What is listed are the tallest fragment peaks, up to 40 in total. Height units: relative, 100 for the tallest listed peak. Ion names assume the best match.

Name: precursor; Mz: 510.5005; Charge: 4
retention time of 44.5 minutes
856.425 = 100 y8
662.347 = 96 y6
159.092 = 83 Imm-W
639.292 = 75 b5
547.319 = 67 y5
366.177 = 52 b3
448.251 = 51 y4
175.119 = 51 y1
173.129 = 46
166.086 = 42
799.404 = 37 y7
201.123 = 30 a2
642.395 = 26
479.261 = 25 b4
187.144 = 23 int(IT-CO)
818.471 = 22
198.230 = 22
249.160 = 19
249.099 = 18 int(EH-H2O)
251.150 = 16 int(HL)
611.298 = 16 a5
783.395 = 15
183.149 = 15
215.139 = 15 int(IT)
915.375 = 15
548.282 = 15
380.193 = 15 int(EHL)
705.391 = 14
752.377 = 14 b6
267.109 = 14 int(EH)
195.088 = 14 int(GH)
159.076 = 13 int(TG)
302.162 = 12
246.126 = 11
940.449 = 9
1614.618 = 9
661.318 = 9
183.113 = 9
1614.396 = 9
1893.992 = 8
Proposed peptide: VEHLC[Carbamidomethyl]ITGSWGHDVSSVR
Conf.: 0.99
Modifications: carbamidomethylation on C5
Formula: C87H135N27O28S
Intensity explained: 72%

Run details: The sample material stems from Schistosoma mansoni. Experimental condition: material: esophageal fragment; time: adult, 45 days after mouse infection. Protease for the digest: trypsin.